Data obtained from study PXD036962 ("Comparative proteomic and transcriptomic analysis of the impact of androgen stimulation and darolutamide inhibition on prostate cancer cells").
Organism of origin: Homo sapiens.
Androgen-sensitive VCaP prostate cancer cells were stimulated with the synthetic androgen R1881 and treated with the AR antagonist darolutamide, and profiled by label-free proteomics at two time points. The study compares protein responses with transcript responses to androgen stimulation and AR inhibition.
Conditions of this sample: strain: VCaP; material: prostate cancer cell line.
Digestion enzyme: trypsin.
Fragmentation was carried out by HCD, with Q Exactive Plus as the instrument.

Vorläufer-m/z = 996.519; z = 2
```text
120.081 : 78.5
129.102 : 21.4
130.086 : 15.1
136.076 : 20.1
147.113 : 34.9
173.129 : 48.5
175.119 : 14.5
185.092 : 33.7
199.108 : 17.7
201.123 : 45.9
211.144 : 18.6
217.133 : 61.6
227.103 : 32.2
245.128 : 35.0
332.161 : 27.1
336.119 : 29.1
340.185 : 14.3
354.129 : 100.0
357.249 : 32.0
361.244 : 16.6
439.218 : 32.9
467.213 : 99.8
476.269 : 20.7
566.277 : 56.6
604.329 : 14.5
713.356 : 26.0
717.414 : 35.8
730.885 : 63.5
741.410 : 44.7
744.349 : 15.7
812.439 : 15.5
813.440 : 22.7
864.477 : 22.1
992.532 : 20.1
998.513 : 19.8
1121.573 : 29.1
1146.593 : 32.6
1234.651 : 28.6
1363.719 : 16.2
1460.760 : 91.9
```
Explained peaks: 147.113 is y1 +K, 361.244 is y3 +TI, 476.269 is y4 +D, 604.329 is y5 +Q, 717.414 is y6 +L, 864.477 is y7 +F, 992.532 is y8 +Q, 1121.573 is y9 +E, 1234.651 is y10 +L, 1363.719 is y11 +E, 1460.760 is y12 +P, 730.885 is y12++, 201.123 is b2 +SI, 129.102 is y1-H2O, 130.086 is y1-NH3, 173.129 is a2, 185.092 is internal SP, 199.108 is internal PE-CO, 217.133 is internal PF-CO, 227.103 is internal PE, 245.128 is internal PF, 332.161 is internal SPF, 340.185 is internal PEL, 744.349 is internal PELEQF, 120.081 is imm. F
Rank 1: SISPFPELEQFLQDTIK
Confidence: firm
Modified residues: none
Molecular formula: C92H142N20O29
Calculated mass: 1991.0252 Da
Matched intensity: 60%
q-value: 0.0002
Protein match: FAD synthase (FLAD1, Q8NFF5)
Species: Homo sapiens
Observed mass: 1991.023 Da
Residues the ladder does not order: S1-I2, S3-F5, T15-I16